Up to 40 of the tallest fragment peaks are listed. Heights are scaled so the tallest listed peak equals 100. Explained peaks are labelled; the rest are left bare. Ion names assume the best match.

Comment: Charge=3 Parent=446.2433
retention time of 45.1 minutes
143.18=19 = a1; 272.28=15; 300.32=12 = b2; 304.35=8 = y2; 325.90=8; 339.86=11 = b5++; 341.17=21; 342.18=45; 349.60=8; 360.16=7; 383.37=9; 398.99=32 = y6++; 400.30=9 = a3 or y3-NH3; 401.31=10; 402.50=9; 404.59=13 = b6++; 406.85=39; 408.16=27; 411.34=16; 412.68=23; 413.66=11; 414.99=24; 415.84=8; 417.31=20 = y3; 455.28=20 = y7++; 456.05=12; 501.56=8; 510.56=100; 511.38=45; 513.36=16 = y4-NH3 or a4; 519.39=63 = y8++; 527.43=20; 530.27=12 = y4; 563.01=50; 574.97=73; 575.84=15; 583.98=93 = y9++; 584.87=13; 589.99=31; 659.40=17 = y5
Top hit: [Carbamidomethyl]-LEQLHELLER 0.45; else LE[Carbamidomethyl]QLHELLER 0.25; else something else 0.30

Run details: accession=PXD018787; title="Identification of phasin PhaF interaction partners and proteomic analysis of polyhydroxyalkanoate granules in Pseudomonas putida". The sample was obtained from Pseudomonas putida KT2440. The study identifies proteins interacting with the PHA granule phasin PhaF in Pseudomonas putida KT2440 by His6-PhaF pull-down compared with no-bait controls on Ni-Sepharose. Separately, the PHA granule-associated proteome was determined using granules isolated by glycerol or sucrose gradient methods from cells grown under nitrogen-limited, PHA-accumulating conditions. Experimental condition: strain: KT2440; material: PHA granules; medium: M63 nitrogen-limited minimal medium with 15 mM sodium octanoate; time: 24 hours; extract: sucrose gradient granule isolation. Digest: trypsin. Acquisition details: instrument LTQ Orbitrap Velos, fragmentation CID. Fragment m/z values are accurate only to about 0.5.